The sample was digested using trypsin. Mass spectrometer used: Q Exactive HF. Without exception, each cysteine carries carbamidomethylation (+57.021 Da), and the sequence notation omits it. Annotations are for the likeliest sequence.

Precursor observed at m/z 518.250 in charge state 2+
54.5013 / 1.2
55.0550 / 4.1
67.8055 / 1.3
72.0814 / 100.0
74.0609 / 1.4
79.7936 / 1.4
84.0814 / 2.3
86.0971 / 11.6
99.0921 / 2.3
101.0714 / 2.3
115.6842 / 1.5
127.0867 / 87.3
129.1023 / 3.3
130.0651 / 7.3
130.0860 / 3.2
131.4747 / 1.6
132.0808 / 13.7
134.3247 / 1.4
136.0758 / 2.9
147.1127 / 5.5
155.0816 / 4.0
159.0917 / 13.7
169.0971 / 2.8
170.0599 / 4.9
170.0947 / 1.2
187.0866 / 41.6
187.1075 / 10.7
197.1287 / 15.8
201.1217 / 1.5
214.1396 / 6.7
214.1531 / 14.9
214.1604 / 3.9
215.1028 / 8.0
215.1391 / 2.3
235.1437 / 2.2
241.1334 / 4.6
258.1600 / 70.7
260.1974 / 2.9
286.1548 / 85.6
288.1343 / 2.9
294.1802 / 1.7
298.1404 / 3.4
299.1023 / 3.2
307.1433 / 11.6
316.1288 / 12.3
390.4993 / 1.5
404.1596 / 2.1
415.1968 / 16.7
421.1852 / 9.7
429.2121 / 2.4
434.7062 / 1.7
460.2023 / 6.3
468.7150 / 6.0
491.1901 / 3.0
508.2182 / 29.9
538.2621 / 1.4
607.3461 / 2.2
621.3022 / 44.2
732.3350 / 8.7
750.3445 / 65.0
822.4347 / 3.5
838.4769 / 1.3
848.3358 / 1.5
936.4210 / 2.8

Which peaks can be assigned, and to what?
72.0814 [immonium V]; 84.0814 [immonium K-NH3]; 86.0971 [immonium L/I]; 129.1023 [y1-H2O]; 130.0860 [y1-NH3]; 147.1127 [y1]; 159.0917 [immonium W]; 201.1217 [int LS]; 258.1600 [a2]; 286.1548 [b2]; 288.1343 [int WE-CO]; 307.1433 [y2]; 316.1288 [int WE]; 404.1596 [y3-NH3]; 415.1968 [b3]; 421.1852 [y3]; 429.2121 [int WEL]; 460.2023 [y7-NH3 2+]; 468.7150 [y7 2+]; 491.1901 [y4-NH3]; 508.2182 [y4]; 621.3022 [y5]; 732.3350 [y6-H2O]; 750.3445 [y6]; 936.4210 [y7]

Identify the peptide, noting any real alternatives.
VWELSNCK, 0.99

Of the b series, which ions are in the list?
b2 and b3.

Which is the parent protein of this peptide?
Guanine nucleotide-binding protein subunit beta-like protein (CNAG_05465, J9W3X8), residues 176 to 183.

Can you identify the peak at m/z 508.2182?
The peak at m/z 508.2182 is the ion y4, which here means the last 4 residues (SNCK), charge 1+.

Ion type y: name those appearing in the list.
y1, y2, y3, y4, y5, y6 and y7.